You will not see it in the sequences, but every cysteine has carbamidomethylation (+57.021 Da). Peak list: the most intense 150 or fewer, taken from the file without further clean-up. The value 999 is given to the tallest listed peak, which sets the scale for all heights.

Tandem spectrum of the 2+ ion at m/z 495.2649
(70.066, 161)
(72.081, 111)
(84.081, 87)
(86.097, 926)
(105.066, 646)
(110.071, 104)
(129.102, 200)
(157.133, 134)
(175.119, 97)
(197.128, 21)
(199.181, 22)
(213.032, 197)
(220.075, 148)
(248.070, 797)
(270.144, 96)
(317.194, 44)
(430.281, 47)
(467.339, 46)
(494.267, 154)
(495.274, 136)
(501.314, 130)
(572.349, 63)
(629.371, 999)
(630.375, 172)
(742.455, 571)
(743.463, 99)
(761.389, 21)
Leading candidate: SCIGAAIAAR
Estimated confidence: 99%
Modified residues: only the fixed ones
Formula: C40H72N14O13S
Precursor mass error: +2.9 ppm
Bond coverage: 7 of 9
Organism: Pseudomonas putida
Marked peaks:
imm(L/I): 86.097
y1: 175.119
a2: 220.075
b2: 248.070
y3: 317.194
y4: 430.281
y5: 501.314
y6: 572.349
y7: 629.371
y7 isotope: 630.375
y8: 742.455
y8 isotope: 743.463

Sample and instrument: In terms of species, the sample is from Pseudomonas putida KT2440. Sample details: strain: PaW85 (KT2440 isogenic); material: whole cells; genotype: wild type; medium: M9 glucose + casamino acids; time: mid-log phase. The sample was digested using trypsin. The mass spectrometer used for acquisition was LTQ Orbitrap XL.